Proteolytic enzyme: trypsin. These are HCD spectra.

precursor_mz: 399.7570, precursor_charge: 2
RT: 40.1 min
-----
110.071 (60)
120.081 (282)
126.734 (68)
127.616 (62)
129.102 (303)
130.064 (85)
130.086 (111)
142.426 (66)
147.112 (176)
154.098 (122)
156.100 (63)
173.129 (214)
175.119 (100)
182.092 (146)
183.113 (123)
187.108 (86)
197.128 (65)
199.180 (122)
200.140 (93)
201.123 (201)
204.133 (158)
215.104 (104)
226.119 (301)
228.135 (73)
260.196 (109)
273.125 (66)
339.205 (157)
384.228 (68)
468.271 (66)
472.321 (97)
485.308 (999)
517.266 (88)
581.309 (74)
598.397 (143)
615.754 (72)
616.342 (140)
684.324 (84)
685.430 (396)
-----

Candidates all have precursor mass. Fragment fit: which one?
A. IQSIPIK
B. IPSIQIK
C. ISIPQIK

Option: C; peptide: ISIPQIK. How many b and y ions does each candidate match? 3 for A, 3 for B and 6 for C.

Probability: 98%
Marked peaks: 129.102 y1-H2O; 130.086 y1-NH3; 147.112 y1; 173.129 a2; 183.113 b2-H2O; 201.123 b2; 226.119 int(PQ); 260.196 y2; 339.205 int(IPQ); 485.308 y4; 598.397 y5; 685.430 y6